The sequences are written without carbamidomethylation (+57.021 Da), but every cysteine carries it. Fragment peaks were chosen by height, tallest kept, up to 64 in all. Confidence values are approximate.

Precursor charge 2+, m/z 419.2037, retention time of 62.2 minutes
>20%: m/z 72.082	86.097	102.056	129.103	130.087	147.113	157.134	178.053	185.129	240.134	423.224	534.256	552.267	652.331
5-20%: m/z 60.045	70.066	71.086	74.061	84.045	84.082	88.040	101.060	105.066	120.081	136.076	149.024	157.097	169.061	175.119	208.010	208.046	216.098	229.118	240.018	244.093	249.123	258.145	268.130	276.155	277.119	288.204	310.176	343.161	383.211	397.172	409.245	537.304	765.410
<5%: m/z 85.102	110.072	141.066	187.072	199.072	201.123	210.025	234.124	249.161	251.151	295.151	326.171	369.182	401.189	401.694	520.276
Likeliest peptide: EGVEFEK
Probability correct: 0.99
Competing matches: none
Modified residues: none | Formula: C37H56N8O14 | Mass error: +1.5 ppm | Bond coverage: 5 of 6 | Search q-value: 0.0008 | Source protein: Clustered mitochondria protein 1 (CLU1, Q03690) | Protein positions: 633-639 | Taxon: Saccharomyces cerevisiae
Assigned peaks: 72.082 -> imm V; 84.045 -> imm E-H2O; 84.082 -> imm K-NH3; 102.056 -> a1; 120.081 -> imm F; 129.103 -> y1-H2O; 130.087 -> y1-NH3; 147.113 -> y1; 169.061 -> b2-H2O; 187.072 -> b2; 258.145 -> a3; 268.130 -> b3-H2O; 276.155 -> y2; 326.171 -> y5^2+; 397.172 -> b4-H2O; 423.224 -> y3; 534.256 -> y4-H2O; 552.267 -> y4

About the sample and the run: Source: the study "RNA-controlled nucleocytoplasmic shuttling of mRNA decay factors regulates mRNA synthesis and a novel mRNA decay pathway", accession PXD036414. Origin (species): Saccharomyces cerevisiae. FLAG-tagged Xrn1 interactome affinity purified from yeast, separated by SDS-PAGE, in-gel trypsin digestion, LC-MS/MS on Q Exactive. Experimental condition: treatment: anti-FLAG pull-down (bait Xrn1-FLAG); extract: SDS-PAGE in-gel tryptic digest. enzyme=trypsin. Measured on Q Exactive (HCD).